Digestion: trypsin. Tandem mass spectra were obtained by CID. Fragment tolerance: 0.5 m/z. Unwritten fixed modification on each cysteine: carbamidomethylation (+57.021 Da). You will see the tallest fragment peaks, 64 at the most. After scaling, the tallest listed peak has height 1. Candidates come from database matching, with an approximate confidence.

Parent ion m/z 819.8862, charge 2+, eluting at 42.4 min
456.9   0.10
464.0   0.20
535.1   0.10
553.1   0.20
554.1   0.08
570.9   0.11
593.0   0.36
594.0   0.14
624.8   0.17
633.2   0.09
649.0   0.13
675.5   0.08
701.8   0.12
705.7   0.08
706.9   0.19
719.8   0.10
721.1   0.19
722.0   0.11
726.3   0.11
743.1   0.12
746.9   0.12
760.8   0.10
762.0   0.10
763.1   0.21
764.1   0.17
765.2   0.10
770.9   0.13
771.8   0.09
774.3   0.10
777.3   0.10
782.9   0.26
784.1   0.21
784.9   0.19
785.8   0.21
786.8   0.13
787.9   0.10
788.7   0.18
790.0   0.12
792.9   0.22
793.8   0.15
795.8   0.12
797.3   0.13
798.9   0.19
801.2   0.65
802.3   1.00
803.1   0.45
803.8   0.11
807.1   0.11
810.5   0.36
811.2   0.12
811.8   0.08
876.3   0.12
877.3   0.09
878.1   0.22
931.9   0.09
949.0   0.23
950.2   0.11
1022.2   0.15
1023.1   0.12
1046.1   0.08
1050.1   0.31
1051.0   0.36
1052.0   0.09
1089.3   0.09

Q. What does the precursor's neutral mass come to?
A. Evaluating 2 × (m/z − 1.00728) gives 1637.758 Da.

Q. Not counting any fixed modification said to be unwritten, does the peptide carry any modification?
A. No modifications to list.

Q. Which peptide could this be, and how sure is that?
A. SLTTSVTADGIEECR, 98%

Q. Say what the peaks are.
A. 464.0: y3; 593.0: y4; 763.1: y6; 878.1: y7; 1050.1: y9; 743.1: b8-H2O; 810.5: precursor-H2O++; 594.0: y4 isotope

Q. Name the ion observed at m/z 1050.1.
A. m/z 1050.1: y9, the last 9 residues (TADGIEECR), charge 1+.